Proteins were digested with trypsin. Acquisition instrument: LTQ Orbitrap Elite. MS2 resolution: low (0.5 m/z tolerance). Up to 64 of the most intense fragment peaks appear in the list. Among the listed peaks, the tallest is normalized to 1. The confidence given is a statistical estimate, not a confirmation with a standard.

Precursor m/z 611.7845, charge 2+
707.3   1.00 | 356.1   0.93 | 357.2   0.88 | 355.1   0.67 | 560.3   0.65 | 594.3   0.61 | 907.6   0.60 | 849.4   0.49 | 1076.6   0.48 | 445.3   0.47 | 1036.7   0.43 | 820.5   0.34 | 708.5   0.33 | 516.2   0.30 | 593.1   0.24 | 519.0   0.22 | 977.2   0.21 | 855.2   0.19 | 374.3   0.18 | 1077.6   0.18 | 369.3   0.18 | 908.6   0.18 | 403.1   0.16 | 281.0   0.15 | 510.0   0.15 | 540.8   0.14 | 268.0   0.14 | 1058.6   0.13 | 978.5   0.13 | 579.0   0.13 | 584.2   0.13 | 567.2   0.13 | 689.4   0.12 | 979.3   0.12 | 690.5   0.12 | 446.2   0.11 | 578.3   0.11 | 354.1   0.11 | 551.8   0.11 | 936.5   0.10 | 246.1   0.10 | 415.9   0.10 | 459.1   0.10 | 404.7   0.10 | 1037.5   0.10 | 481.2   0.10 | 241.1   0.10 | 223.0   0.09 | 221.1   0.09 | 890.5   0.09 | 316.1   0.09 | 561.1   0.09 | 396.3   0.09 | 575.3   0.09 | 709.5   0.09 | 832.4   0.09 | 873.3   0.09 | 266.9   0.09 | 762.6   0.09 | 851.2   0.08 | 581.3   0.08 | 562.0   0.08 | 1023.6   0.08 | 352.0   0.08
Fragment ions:
246.1 → y2+ +VK
374.3 → y3+ +Q
445.3 → y4+ +A
560.3 → y5+ +D
281.0 → y5++
707.3 → y6+ +M(+15.99)
820.5 → y7+ +L
907.6 → y8+ +S
1036.7 → y9+ +E
519.0 → y9++
316.1 → b3+ +GEE
403.1 → b4+ +S
516.2 → b5+ +L
849.4 → b8+ +M(+15.99)DA
977.2 → b9+ +Q
1076.6 → b10+ +V
890.5 → y8-NH3+
1058.6 → b10-H2O+
446.2 → y4+ 13C
561.1 → y5+ 13C
908.6 → y8+ 13C
1037.5 → y9+ 13C
1077.6 → b10+ 13C
ID: GEESLM(+15.99)DAQVK, probability 0.99
Calculated mass: 1221.5547 Da
Error: -0.2 ppm
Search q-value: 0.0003
Observed mass: 1221.554 Da